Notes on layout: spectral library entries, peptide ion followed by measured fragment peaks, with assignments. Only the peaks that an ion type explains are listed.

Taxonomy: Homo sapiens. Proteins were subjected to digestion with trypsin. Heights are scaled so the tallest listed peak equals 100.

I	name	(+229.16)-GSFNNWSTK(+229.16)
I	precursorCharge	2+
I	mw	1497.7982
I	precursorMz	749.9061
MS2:
120.081 [1] F immonium
159.092 [5] W immonium
229.094 [3] int. NN
230.170 [100] intact tag
259.196 [7] a1
262.120 [1] int. FN
287.192 [17] b1
346.229 [15] a2
374.223 [26] b2
376.276 [31] y1
477.323 [24] y2
493.298 [17] a3
521.291 [15] b3
564.355 [42] y3
607.343 [6] a4
635.335 [26] b4
731.370 [1] b5-H2O
740.900 [4] p-H2O^2+
741.395 [8] p-NH3^2+
847.453 [2] y5-NH3
864.481 [10] y5
907.464 [23] a6
935.455 [17] b6
978.520 [11] y6
994.499 [5] a7
1004.484 [3] b7-H2O
1005.461 [1] b7-NH3
1022.490 [11] b7
1095.546 [3] a8
1105.530 [4] b8-H2O
1123.539 [4] b8
1125.588 [6] y7
1212.631 [3] y8
Confidence in the match: 99%

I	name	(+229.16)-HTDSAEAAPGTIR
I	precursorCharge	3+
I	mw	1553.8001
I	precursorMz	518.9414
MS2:
102.055 [9] E immonium
110.071 [9] H immonium
155.081 [6] int. PG
158.092 [7] y1-NH3
175.119 [41] y1
201.086 [8] int. AE
230.170 [100] intact tag
256.129 [7] int. PGT
271.173 [6] y2-NH3
292.155 [6] b3^2+
362.181 [8] b5-H2O^2+
367.229 [26] b1
369.210 [8] int. PGTI
446.272 [27] y4
526.298 [9] y5-NH3
543.326 [71] y5
583.304 [26] b3
614.363 [6] y6
652.325 [10] b4-H2O
670.333 [13] b4
685.401 [27] y7
741.371 [23] b5
870.423 [22] b6
Confidence in the match: 99%

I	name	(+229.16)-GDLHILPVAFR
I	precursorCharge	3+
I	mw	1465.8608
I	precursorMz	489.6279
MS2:
110.072 [100] H immonium
158.093 [4] y1-NH3
169.133 [15] int. PV-CO
175.119 [19] y1
197.127 [7] int. PV
251.148 [5] int. LH
268.167 [6] int. PVA
305.161 [5] y2-NH3
326.685 [5] b4^2+
376.199 [6] y3-NH3
402.219 [52] b2
487.309 [6] a3
492.293 [6] y4
515.303 [66] b3
589.343 [50] y5
624.367 [7] a4
652.362 [26] b4
702.431 [19] y6
Confidence in the match: 99%

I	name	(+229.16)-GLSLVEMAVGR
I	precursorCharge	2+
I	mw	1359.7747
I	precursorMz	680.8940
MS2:
102.055 [9] E immonium
104.053 [31] M immonium
112.087 [17] R-NH3 immonium
158.092 [26] y1-NH3
175.119 [58] y1
203.084 [4] int. MA
215.114 [18] y2-NH3
230.169 [48] intact tag
232.141 [19] y2
287.193 [30] b1
314.182 [8] y3-NH3
372.280 [27] a2
400.277 [19] b2
402.247 [9] y4
459.317 [5] a3
487.304 [32] b3
533.287 [32] y5
572.400 [8] a4
582.381 [6] b4-H2O
600.394 [71] b4
662.331 [9] y6
699.457 [44] b5
761.407 [7] y7
828.503 [100] b6
874.472 [17] y8
959.543 [34] b7
961.522 [28] y9
1030.587 [24] b8
1074.593 [10] y10
1129.660 [5] b9
1186.659 [6] b10
Confidence in the match: 99%